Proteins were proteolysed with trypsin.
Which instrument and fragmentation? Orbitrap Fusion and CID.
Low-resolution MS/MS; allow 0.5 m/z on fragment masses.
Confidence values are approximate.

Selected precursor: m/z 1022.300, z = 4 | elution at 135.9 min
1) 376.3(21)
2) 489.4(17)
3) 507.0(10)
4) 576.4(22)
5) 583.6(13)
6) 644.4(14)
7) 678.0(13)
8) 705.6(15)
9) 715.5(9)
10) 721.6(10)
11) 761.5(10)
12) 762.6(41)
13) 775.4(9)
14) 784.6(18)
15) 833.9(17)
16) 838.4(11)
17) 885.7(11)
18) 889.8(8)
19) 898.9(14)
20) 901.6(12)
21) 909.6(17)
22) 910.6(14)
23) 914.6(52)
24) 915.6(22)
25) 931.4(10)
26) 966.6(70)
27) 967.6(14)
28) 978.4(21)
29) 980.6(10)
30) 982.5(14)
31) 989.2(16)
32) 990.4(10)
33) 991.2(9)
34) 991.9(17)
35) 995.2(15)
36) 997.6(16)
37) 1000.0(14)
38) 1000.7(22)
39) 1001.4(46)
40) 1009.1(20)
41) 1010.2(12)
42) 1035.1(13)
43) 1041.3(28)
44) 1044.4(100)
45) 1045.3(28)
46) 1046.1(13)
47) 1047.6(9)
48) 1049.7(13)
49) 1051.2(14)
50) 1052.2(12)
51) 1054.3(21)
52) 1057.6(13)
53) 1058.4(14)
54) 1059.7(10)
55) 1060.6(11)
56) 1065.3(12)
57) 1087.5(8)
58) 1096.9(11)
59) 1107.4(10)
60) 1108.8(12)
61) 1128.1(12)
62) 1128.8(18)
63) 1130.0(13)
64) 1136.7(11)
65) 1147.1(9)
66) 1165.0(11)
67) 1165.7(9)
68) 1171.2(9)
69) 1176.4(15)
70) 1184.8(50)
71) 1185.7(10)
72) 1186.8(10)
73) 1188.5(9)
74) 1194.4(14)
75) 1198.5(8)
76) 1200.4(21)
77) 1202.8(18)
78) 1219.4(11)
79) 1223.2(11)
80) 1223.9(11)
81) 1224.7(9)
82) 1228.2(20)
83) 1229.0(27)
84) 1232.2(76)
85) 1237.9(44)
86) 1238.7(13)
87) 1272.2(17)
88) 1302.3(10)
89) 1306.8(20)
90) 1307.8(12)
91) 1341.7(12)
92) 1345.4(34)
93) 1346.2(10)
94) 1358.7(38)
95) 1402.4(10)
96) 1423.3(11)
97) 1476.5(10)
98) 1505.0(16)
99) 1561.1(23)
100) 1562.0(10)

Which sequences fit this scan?
[TMT6plex]-IDSVAAQPTATSPVVYTRPAISSFSSSGIGFGESLK[TMT6plex] [99%]

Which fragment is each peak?
- y1, 376.3
- y2, 489.4
- y3, 576.4
- y4, 705.6
- y5, 762.6
- y6, 909.6
- y7, 966.6
- y9, 1136.7
- y18++, 1000.7
- y24++, 1358.7
- b5, 715.5
- b7, 914.6
- b18++, 1044.4
- b20++, 1128.1
- b21++, 1184.8
- b22++, 1228.2
- b24++, 1345.4
- b29++, 1561.1
- b10-H2O, 1165.7
- b7 13C, 915.6
- y7 13C, 967.6

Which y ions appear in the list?
y1, y2, y3, y4, y5, y6, y7, y9, y18 and y24.

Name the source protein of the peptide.
Nuclear pore complex protein Nup153 (NUP153, P49790), residues 622 to 657.

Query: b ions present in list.
b5, b7, b18, b20, b21, b22, b24 and b29.

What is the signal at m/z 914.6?
The signal at m/z 914.6 is annotated b7: the first 7 residues (IDSVAAQ), charge 1+.